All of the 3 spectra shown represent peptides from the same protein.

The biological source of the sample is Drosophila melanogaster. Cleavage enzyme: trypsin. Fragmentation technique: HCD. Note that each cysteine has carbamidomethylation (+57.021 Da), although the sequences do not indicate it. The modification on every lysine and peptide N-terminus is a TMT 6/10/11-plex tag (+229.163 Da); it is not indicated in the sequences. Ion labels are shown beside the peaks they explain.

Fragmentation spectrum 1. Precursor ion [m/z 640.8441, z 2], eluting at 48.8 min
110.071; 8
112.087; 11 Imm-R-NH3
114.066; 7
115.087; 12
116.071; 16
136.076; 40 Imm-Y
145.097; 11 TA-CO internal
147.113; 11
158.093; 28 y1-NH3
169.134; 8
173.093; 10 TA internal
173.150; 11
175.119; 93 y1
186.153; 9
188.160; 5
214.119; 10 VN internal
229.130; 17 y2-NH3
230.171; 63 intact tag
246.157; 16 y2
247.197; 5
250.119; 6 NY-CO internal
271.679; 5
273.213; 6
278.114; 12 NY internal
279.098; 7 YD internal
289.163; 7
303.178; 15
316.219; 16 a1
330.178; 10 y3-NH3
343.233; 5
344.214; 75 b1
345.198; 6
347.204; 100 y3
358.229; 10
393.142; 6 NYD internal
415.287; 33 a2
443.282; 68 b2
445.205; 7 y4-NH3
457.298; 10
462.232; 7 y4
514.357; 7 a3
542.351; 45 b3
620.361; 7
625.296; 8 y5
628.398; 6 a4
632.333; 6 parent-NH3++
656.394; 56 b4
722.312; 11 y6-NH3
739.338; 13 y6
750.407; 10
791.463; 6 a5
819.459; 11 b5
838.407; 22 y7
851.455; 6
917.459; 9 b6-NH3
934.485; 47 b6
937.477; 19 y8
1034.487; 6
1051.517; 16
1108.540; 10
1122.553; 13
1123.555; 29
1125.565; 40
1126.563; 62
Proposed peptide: NVVNYDTAR
How sure: very strong, 99%
Also possible: none

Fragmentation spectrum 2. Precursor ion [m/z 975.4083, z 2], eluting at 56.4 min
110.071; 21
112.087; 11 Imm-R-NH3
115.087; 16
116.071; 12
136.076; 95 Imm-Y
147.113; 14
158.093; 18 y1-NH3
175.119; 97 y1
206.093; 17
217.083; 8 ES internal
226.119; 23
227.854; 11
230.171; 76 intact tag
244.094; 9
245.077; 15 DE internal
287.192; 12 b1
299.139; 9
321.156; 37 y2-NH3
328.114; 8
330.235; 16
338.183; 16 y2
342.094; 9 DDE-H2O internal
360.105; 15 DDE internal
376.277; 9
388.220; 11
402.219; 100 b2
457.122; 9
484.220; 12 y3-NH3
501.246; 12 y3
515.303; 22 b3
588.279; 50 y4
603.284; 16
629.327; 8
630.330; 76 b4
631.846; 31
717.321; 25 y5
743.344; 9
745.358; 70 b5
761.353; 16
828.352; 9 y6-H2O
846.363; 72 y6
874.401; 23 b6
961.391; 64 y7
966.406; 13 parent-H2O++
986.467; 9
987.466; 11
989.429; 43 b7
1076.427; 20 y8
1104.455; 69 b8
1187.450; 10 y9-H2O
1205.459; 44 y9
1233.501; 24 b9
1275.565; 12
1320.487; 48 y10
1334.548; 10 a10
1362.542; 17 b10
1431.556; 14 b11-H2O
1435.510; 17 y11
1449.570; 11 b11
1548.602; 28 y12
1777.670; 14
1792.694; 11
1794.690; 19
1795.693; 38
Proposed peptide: GDIDDEDDEESYYR
How sure: very strong, 99%
Also possible: none

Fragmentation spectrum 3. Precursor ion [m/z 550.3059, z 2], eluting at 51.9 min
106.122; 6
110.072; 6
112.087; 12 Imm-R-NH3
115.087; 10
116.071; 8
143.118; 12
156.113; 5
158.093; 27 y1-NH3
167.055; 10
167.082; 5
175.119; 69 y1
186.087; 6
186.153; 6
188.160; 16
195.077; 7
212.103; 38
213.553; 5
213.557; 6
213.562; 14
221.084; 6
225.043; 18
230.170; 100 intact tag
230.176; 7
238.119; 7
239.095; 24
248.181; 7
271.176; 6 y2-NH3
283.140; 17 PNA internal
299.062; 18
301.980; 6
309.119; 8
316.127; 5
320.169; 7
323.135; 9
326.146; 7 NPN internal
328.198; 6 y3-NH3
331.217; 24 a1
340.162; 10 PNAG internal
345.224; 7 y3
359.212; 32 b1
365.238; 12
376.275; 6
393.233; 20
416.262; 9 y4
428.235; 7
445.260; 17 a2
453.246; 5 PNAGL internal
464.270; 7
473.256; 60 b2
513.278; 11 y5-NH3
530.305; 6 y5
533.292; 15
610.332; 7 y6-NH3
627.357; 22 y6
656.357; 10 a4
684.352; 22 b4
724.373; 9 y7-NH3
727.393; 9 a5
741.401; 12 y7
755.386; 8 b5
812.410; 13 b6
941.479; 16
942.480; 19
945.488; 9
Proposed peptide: ENPNAGLR
How sure: very strong, 99%
Also possible: none

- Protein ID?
  ATP-dependent RNA helicase DDX42 (DmRH27, Q9VTC1).

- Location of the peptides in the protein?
  GDIDDEDDEESYYR (164-177), ENPNAGLR (181-188), NVVNYDTAR (585-593).

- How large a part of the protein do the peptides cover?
  Coverage = 31/791 residues = 4%.